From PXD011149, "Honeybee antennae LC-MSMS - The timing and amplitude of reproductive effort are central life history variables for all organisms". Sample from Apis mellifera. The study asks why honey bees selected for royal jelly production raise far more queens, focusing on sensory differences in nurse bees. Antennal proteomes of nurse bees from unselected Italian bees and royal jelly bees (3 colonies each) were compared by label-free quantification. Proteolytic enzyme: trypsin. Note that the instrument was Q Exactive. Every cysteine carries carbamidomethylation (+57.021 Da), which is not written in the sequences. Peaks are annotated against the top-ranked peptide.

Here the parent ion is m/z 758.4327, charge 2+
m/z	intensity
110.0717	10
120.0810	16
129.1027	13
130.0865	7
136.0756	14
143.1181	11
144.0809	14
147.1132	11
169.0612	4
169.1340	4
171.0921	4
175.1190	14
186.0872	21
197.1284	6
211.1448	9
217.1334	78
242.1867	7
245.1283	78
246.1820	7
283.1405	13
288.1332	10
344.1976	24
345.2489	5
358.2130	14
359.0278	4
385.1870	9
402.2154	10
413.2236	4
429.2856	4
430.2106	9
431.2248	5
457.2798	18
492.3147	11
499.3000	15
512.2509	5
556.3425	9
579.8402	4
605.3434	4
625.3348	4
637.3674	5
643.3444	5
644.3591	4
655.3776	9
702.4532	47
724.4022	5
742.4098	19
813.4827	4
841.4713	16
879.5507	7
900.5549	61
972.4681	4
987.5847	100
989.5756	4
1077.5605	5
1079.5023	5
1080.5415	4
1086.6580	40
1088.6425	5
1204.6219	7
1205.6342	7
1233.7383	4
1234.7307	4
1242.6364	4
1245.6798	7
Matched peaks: y1 at 147.1132 | y2 at 246.1820 | y3 at 345.2489 | y4 at 492.3147 | y6 at 702.4532 | y8 at 900.5549 | y9 at 987.5847 | y10 at 1086.6580 | y11 at 1233.7383 | b2 at 186.0872 | b3 at 283.1405 | b4 at 430.2106 | y1-H2O at 129.1027 | y1-NH3 at 130.0865 | b2-NH3 at 169.0612 | b5-NH3 at 512.2509 | a4 at 402.2154 | int(PL) at 211.1448 | int(PF-CO) at 217.1334 | int(PF) at 245.1283 | int(PFV) at 344.1976 | int(PLF) at 358.2130 | int(PLFV) at 457.2798 | int(PTPLFV) at 655.3776 | imm F at 120.0810
Sequence: ANPFVSPTPLFVVK
Certainty: 99%
Modified residues: none
Monoisotopic mass: 1514.8497 Da
Bond coverage: 10 of 13
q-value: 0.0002